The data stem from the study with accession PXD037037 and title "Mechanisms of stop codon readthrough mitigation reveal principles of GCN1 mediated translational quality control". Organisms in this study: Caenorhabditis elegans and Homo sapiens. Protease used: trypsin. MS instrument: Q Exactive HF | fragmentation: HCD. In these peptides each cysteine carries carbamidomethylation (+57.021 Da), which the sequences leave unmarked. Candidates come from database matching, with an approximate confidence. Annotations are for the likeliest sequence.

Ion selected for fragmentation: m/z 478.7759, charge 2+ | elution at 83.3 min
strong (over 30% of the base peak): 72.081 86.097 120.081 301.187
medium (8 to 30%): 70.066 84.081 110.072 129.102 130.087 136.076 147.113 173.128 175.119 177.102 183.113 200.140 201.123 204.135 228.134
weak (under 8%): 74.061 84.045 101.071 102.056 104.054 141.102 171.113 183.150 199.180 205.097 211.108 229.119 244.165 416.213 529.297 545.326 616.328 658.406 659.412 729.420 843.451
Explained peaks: 147.11 y1 | 204.14 y2 | 301.19 y3 | 416.21 y4 | 529.30 y5 | 616.33 y6 | 729.42 y7 | 843.45 y8 | 228.13 b2 | 129.10 y1-H2O | 130.09 y1-NH3 | 211.11 b2-NH3 | 200.14 a2 | 173.13 int LS-CO | 183.11 int LS-H2O | 201.12 int LS | 229.12 int ID | 70.07 immonium P | 84.08 immonium K-NH3 | 86.10 immonium L/I
Assignment: INLSIDPGK
Confidence: 99%
Close rivals: none
Modified residues: none
Calculated monoisotopic mass: 955.5338 Da
Error: +3.6 ppm
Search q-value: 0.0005
Source protein: HAlF transporter (PGP related) (haf-7, Q9U275)
Position in protein: 570-578
Protein's organism: Caenorhabditis elegans
Residues whose order the peaks leave open: none